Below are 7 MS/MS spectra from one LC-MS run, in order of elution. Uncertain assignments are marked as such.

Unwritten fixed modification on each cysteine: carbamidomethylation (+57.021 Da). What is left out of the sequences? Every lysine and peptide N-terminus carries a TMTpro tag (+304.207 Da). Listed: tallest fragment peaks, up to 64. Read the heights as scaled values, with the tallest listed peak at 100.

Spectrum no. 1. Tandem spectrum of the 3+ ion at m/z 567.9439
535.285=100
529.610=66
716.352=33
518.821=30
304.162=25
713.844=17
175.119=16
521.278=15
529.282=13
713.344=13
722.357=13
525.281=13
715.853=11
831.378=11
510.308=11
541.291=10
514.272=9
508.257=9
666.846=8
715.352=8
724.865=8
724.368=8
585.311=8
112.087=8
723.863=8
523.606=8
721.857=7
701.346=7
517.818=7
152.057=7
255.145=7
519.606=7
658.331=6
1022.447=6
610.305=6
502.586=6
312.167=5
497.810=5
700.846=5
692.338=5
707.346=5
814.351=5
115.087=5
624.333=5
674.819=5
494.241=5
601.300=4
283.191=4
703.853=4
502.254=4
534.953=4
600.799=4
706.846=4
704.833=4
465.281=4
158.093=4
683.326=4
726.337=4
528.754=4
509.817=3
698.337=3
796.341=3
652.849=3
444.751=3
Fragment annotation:
| m/z | ion |
|---|---|
| 112.087 | imm. R-NH3 |
| 158.093 | y1-NH3 |
| 175.119 | y1 |
| 255.145 | y2-NH3 |
| 312.167 | y3-NH3 |
| 444.751 | b5-H3PO4++ |
| 494.241 | y10++ |
| 514.272 | y6 |
| 528.754 | y11-H3PO4++ |
| 535.285 | precursor-H3PO4+++ |
| 585.311 | y7 |
| 666.846 | b11-H3PO4++ |
| 715.352 | b3 |
| 716.352 | y8 |
| 814.351 | y9-NH3 |
| 831.378 | y9 |
Leading candidate: RSS(ph)RDMAGGAGPR
Conf.: likely
Other contenders: RS(ph)SRDMAGGAGPR (long shot)
Too few site-determining ions to place the modification firmly.
Measured neutral mass: 1700.810 Da

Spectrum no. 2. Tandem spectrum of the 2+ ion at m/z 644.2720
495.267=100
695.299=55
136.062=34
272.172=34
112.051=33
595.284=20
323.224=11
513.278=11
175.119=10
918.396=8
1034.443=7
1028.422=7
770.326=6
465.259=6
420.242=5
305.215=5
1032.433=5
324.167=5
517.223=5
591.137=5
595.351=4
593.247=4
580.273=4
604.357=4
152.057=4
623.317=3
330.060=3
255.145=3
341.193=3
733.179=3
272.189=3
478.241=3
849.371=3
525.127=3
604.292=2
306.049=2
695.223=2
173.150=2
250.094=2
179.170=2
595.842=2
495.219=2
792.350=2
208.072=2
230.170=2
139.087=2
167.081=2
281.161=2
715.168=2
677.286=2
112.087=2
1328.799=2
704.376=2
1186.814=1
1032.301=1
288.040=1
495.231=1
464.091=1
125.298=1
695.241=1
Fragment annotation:
| m/z | ion |
|---|---|
| 112.087 | imm. R-NH3 |
| 175.119 | y1 |
| 255.145 | y2-NH3 |
| 272.172 | y2 |
| 305.215 | tag ion |
| 341.193 | y3-H3PO4 |
| 420.242 | b1 |
| 495.267 | y5-H3PO4 |
| 580.273 | b2 |
| 593.247 | y5 |
| 595.284 | precursor-H3PO4++ |
| 677.286 | b3-H2O |
| 695.299 | b3 |
| 770.326 | y7-H3PO4 |
| 792.350 | b4 |
| 849.371 | b5 |
| 918.396 | b6-H3PO4 |
Leading candidate: DCDPGS(ph)PR
Conf.: near certain
Other contenders: n/a
Elemental formula: C42[13C]7H80N13[15N]2O21PS
Monoisotopic mass: 1286.5287 Da
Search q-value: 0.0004
Measured neutral mass: 1286.529 Da

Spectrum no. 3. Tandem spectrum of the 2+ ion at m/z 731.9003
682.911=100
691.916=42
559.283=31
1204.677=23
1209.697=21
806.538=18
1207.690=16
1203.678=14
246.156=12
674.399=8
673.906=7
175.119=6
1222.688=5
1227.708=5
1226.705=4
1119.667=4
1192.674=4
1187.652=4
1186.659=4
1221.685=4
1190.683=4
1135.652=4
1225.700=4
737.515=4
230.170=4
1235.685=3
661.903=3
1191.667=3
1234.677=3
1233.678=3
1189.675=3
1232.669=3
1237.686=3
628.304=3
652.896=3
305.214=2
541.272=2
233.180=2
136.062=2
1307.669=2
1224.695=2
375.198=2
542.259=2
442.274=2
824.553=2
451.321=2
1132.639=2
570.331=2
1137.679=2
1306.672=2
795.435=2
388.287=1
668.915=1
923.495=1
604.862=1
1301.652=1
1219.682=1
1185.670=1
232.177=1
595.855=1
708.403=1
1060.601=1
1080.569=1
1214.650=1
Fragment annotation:
| m/z | ion |
|---|---|
| 175.119 | y1 |
| 246.156 | y2 |
| 305.214 | tag ion |
| 375.198 | y3 |
| 541.272 | y5-H2O |
| 542.259 | y5-NH3 |
| 559.283 | y5 |
| 595.855 | b6-H3PO4++ |
| 628.304 | y6-H3PO4 |
| 682.911 | precursor-H3PO4++ |
| 737.515 | b1 |
| 806.538 | b2-H3PO4 |
| 1119.667 | b5-H3PO4 |
Leading candidate: KS(ph)PSEAR
Conf.: very likely
Other contenders: n/a
Elemental formula: C47[13C]14H106N13[15N]4O21P
Monoisotopic mass: 1461.7838 Da
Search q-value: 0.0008
Measured neutral mass: 1461.786 Da

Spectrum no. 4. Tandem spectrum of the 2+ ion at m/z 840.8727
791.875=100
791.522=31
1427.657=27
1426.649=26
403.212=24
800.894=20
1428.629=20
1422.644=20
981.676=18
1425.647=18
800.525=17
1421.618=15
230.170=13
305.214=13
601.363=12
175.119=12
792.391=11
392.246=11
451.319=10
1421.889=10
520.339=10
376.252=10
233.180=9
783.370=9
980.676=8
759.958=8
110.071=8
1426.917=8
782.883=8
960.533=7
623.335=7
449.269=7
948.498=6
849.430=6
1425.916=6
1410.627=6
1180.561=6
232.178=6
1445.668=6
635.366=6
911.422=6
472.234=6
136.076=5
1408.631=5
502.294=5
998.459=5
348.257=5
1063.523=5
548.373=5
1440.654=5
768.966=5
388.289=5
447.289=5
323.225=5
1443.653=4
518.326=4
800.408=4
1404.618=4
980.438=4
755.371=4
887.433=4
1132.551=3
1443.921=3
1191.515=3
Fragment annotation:
| m/z | ion |
|---|---|
| 175.119 | y1 |
| 305.214 | tag ion |
| 392.246 | b1 |
| 403.212 | y3 |
| 449.269 | b2 |
| 472.234 | y4-H3PO4 |
| 755.371 | a5 |
| 783.370 | b5 |
| 800.408 | y7-H3PO4 |
| 887.433 | y8-H3PO4 |
| 911.422 | b6 |
| 980.438 | b7-H2O |
| 998.459 | b7 |
| 1180.561 | b9-H3PO4 |
| 1191.515 | y11-H3PO4 |
Leading candidate: SGCSSQSIS(ph)PMR
Conf.: near certain
Other contenders: n/a
Elemental formula: C57[13C]7H111N18[15N]2O26PS2
Monoisotopic mass: 1679.7333 Da
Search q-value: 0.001
Measured neutral mass: 1679.731 Da

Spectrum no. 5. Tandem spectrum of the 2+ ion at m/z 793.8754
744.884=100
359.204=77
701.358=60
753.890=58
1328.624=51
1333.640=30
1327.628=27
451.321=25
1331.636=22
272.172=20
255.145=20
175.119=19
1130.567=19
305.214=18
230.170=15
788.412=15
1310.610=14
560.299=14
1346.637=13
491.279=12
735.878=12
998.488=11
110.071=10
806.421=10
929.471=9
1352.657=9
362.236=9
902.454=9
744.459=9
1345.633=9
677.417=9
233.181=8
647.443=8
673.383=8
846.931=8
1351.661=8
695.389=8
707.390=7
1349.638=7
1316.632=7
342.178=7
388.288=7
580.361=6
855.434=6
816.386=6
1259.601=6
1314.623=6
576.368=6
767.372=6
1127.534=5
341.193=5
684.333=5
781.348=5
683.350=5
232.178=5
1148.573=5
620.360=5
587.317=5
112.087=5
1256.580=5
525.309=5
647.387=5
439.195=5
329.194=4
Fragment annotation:
| m/z | ion |
|---|---|
| 112.087 | imm. R-NH3 |
| 175.119 | y1 |
| 255.145 | y2-NH3 |
| 272.172 | y2 |
| 305.214 | tag ion |
| 341.193 | y3-H2O |
| 342.178 | y3-NH3 |
| 359.204 | y3 |
| 362.236 | b1 |
| 491.279 | b2 |
| 560.299 | b3-H3PO4 |
| 587.317 | y5 |
| 673.383 | b4-H3PO4 |
| 683.350 | y6-H2O |
| 684.333 | y6-NH3 |
| 701.358 | y6 |
| 744.884 | precursor-H3PO4++ |
| 788.412 | b5-H3PO4 |
| 816.386 | y7 |
| 902.454 | b6-H3PO4 |
| 929.471 | y8 |
| 998.488 | y9-H3PO4 |
| 1127.534 | y10-H3PO4 |
| 1130.567 | b8-H3PO4 |
Leading candidate: GES(ph)LDNLDSPR
Conf.: near certain
Other contenders: n/a
Elemental formula: C56[13C]7H105N16[15N]2O27P
Monoisotopic mass: 1585.7310 Da
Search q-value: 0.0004
Measured neutral mass: 1585.736 Da

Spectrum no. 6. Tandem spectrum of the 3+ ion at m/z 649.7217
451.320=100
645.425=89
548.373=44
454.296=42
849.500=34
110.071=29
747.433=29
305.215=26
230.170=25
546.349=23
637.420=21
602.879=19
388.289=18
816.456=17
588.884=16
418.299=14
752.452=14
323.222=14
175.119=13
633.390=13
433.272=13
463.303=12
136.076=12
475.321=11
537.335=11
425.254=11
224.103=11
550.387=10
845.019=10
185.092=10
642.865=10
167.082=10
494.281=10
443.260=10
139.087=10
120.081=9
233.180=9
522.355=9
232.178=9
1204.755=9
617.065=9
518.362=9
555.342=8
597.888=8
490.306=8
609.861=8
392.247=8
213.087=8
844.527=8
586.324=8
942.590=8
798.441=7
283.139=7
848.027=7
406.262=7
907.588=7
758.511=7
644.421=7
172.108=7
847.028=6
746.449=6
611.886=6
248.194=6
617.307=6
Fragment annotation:
| m/z | ion |
|---|---|
| 167.082 | internal PS-H2O |
| 185.092 | internal PS |
| 305.215 | tag ion |
| 406.262 | b1 |
| 451.320 | y1 |
| 454.296 | b3-H3PO4++ |
| 494.281 | b3-H2O++ |
| 548.373 | y2 |
| 586.324 | b5-H2O++ |
| 602.879 | b6-H3PO4++ |
| 617.065 | precursor-H3PO4+++ |
| 642.865 | b6-H2O++ |
| 645.425 | y3 |
| 758.511 | y4 |
| 907.588 | b3-H3PO4 |
| 942.590 | y6 |
| 1204.755 | b6-H3PO4 |
Leading candidate: TKS(ph)PSLPPK
Conf.: near certain
Other contenders: n/a
Elemental formula: C67[13C]21H151N14[15N]6O25P
Monoisotopic mass: 1946.1424 Da
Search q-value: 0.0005
Measured neutral mass: 1946.143 Da

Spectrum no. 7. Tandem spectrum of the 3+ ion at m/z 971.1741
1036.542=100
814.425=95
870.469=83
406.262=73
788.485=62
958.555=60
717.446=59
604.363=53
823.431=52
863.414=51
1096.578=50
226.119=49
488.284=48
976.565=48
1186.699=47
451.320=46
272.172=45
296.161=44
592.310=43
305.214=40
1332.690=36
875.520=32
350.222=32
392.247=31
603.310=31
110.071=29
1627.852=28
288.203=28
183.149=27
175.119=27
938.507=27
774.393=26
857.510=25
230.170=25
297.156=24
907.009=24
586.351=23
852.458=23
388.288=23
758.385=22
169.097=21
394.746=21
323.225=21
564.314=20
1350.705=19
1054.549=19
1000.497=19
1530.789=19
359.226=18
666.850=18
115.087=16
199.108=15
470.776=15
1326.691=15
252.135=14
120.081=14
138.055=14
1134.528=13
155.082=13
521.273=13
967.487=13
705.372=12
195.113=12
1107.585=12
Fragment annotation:
| m/z | ion |
|---|---|
| 169.097 | internal AP |
| 175.119 | y1 |
| 195.113 | internal PP |
| 199.108 | internal PT |
| 226.119 | internal PQ |
| 288.203 | y2 |
| 296.161 | internal PPT |
| 297.156 | internal PQA |
| 305.214 | tag ion |
| 406.262 | b1 |
| 488.284 | y4 |
| 521.273 | internal PPTPQ |
| 586.351 | b3-H2O |
| 592.310 | internal PPTPQA |
| 603.310 | y5 |
| 604.363 | b3 |
| 666.850 | y13-H3PO4++ |
| 717.446 | b4 |
| 788.485 | b5 |
| 814.425 | y16-H3PO4++ |
| 852.458 | y8-H2O |
| 857.510 | b6-H2O |
| 863.414 | y16++ |
| 870.469 | y8 |
| 875.520 | b6 |
| 958.555 | b7-H2O |
| 976.565 | b7 |
| 1036.542 | y10-H3PO4 |
| 1107.585 | y11-H3PO4 |
| 1134.528 | y10 |
| 1186.699 | b9 |
| 1332.690 | y13-H3PO4 |
| 1530.789 | y15-H3PO4 |
| 1627.852 | y16-H3PO4 |
Leading candidate: TPTLASTPIPPTPQAPS(ph)PAVDAEIR
Conf.: near certain
Other contenders: n/a
Elemental formula: C120[13C]7H209N30[15N]2O43P
Monoisotopic mass: 2910.5064 Da
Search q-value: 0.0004
Measured neutral mass: 2910.500 Da

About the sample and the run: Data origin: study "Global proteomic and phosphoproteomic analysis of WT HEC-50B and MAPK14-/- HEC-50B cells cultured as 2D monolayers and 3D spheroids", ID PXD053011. Taxonomy: Homo sapiens. Enzyme used for proteolysis: trypsin. How were the spectra acquired? On Orbitrap Exploris 480, using HCD.